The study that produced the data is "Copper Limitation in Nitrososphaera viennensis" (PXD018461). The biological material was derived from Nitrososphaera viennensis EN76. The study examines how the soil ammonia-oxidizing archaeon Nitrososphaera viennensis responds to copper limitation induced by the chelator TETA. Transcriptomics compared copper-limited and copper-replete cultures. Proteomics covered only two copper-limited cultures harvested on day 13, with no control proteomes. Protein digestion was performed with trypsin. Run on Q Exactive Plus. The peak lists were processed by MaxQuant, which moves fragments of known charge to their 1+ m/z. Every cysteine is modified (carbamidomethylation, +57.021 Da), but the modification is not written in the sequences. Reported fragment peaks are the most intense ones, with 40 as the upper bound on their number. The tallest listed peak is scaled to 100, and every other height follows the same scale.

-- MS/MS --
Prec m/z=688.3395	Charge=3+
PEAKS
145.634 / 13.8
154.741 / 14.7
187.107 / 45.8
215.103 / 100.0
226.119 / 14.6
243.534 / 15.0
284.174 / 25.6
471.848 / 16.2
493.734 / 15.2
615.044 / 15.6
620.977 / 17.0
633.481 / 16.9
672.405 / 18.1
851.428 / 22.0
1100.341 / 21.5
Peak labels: 284.174 [y2 +HK]; 851.428 [y7]; 215.103 [b2 +DV]; 187.107 [a2]; 226.119 [int. PQ]
Match: DVAPQVSEEEKPNLQDHK
Assignment confidence: low
Precursor neutral mass: 2061.997 Da